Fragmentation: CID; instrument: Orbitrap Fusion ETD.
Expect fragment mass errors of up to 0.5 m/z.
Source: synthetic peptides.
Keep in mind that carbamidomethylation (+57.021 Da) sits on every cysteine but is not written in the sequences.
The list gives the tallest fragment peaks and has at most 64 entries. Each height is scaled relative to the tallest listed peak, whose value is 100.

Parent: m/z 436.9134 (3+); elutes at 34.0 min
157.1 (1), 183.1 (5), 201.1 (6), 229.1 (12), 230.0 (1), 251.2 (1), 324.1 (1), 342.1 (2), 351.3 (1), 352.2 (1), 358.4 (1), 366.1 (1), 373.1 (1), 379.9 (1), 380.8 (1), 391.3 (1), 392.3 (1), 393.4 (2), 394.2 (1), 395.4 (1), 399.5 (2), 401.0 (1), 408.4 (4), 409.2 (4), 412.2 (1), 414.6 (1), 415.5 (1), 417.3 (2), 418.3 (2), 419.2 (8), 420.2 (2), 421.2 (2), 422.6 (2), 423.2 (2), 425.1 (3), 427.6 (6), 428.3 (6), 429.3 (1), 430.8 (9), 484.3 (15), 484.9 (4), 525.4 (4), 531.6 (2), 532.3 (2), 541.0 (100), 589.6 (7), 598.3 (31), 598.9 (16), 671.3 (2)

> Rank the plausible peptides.
LDLSQNLLQHK, probability 99%

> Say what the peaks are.
a2+: 201.1
b2+: 229.1
prec-H2O+++: 430.8
y8++: 484.3
y4+: 525.4
y9++: 541.0
y10++: 598.3

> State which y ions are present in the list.
y4, y8, y9 and y10.